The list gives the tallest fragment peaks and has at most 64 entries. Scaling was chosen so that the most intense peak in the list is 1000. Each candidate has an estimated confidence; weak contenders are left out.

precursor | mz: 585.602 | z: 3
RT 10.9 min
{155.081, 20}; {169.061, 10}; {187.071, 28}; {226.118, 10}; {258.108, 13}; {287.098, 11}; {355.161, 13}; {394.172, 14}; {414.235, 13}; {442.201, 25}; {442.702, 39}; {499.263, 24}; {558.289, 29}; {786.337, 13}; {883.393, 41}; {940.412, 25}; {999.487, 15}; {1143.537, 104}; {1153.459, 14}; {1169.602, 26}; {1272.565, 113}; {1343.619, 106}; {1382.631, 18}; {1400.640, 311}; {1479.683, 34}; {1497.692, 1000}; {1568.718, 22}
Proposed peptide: EGAPGAEGSP(ox)GRDGSP(ox)GPK [65%]
Explained peaks: 414.235 (y4), 558.289 (y6 +GS), 999.487 (y10), 1143.537 (y12 +GS), 1343.619 (y14 +AE), 1400.640 (y15 +G), 1497.692 (y16 +P), 1568.718 (y17 +A), 187.071 (b2 +EG), 258.108 (b3 +A), 355.161 (b4 +P), 1382.631 (y15-18), 1479.683 (y16-18), 169.061 (b2-18), 394.172 (b5-18), 155.081 (PG internal), 226.118 (GAP internal), 442.201 (P(ox)GRD internal)

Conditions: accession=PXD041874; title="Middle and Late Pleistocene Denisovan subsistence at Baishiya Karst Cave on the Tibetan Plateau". Palaeoproteomic (ZooMS and shotgun LC-MS/MS) study of the Pleistocene faunal assemblage from a cave on the Tibetan Plateau, used to identify animal taxa and a hominin rib and to study Denisovan subsistence. Modern reference bones of mammal species living in or around the Tibetan Plateau were analysed by LC-MS/MS to build a collagen peptide reference database for taxonomic identification. Sample conditions: material: bone; setting: modern reference specimen. Digestion of the proteins employed trypsin. Recorded on Orbitrap Exploris 480.